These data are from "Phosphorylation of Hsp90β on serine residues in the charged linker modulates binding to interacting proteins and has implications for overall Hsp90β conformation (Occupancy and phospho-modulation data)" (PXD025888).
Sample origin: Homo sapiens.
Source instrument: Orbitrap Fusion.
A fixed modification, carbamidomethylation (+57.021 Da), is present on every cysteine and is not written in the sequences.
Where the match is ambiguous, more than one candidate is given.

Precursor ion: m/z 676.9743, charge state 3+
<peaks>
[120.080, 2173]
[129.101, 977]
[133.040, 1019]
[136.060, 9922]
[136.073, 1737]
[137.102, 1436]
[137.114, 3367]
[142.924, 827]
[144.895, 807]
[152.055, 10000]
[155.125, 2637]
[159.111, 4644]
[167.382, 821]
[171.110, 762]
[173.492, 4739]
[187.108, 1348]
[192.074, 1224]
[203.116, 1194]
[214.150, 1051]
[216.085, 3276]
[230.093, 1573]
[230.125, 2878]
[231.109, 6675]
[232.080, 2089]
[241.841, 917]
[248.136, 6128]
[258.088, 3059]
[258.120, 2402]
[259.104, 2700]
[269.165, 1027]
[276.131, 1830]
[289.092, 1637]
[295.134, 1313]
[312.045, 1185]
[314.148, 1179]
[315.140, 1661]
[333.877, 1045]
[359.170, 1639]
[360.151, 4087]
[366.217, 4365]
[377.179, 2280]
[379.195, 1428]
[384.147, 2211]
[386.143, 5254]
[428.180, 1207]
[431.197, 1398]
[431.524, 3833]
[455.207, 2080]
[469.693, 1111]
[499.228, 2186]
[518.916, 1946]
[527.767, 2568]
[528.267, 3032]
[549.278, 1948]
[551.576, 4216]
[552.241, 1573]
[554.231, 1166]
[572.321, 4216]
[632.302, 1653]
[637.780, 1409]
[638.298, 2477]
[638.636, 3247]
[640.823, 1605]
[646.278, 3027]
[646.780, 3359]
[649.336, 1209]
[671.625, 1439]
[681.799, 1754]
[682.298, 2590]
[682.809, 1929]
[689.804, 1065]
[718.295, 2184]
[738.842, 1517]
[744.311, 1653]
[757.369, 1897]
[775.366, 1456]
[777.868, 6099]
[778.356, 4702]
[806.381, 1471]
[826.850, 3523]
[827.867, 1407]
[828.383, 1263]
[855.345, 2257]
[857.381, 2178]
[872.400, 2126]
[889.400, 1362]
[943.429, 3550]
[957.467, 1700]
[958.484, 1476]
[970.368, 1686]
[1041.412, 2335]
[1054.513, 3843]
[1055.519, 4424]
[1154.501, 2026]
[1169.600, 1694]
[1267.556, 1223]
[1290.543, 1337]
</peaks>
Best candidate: QFTPCQLLADHANS[Phospho]PNK[Label:13C(6)15N(2)]
Confidence: 0.99
Other candidates: none close
Elemental formula: C77[13C]6H130N23[15N]2O30PS
Calculated monoisotopic mass: 2027.9016 Da
Explained intensity: 41%
Cleavages seen: 12 of 16
Species: Homo sapiens
Order not shown by the fragments: Q1-F2, C5-Q6, A12-S14
Fragment annotation: {"y1": 155.13, "y2": 269.17, "y3": 366.22, "y6": 718.30, "y7": 855.35, "y7++": 428.18, "y8": 970.37, "y9": 1041.41, "y10": 1154.50, "y11": 1267.56, "y13++": 778.36, "y14++": 826.85, "y14+++": 551.58, "b2": 276.13, "b3": 377.18, "y1-H2O": 137.11, "y5-H3PO4": 549.28, "y7-H3PO4": 757.37, "y7-H3PO4++": 379.20, "y8-H3PO4": 872.40, "y9-H3PO4": 943.43, "y11-H3PO4": 1169.60, "y12-H3PO4++": 649.34, "y12-NH3++": 689.80, "y14-H3PO4++": 777.87, "y15-H3PO4++": 828.38, "b2-H2O": 258.12, "b2-NH3": 259.10, "b3-H2O": 359.17, "b3-NH3": 360.15, "b6-H2O": 744.31, "b7-H2O": 857.38, "b12-H2O++": 682.81, "a2": 248.14, "internal-PCQ": 386.14, "internal-PCQL": 499.23, "imm. F": 120.08, "imm. C(cam)": 133.04}